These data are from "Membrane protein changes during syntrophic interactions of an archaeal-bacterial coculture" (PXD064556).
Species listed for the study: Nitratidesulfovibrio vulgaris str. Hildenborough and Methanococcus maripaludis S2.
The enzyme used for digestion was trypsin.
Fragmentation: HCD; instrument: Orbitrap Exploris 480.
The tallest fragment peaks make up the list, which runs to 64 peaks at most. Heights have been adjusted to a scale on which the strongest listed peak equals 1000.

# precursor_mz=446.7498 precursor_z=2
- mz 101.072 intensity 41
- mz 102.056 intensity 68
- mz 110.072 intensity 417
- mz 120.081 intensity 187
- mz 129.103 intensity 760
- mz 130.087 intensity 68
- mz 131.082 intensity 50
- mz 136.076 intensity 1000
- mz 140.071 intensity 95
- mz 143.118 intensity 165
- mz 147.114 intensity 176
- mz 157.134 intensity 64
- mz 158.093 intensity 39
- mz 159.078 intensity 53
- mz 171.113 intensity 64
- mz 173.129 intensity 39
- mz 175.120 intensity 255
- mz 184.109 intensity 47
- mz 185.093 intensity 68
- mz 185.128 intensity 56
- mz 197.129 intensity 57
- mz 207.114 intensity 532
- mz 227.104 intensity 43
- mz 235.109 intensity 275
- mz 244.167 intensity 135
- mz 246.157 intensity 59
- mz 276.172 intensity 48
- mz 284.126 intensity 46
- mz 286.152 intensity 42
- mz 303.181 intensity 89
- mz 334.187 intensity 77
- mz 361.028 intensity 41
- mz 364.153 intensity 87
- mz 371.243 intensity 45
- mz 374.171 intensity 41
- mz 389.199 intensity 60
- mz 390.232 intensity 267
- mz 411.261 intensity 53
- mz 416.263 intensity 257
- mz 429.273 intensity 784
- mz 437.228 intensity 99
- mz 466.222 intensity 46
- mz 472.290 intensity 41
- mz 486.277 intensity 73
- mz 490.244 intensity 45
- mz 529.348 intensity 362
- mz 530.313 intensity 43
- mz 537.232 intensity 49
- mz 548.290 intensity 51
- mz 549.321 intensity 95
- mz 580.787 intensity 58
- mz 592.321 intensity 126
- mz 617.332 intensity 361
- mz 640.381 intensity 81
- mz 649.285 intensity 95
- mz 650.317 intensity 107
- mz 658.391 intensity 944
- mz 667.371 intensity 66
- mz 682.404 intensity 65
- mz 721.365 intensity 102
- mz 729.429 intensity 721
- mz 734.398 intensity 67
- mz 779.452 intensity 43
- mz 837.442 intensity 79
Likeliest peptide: YAELLQR 0.99
Modified residues: none; Chemical formula: C40H65N11O12; Precursor error: +4.1 ppm; Bonds covered: 6 of 6; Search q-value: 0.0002; Observed mass: 891.485 Da; Order not fixed by the main ion series: none
Peak assignments: imm Y 136.076, y5 658.391, y6 729.429, a2 207.114, y4 529.348, b2 235.109, y3 416.263, y1 175.120, y2 303.181, b3 364.153, y5-H2O 640.381, imm E 102.056, y2-NH3 286.152, imm Q 101.072, y1-NH3 158.093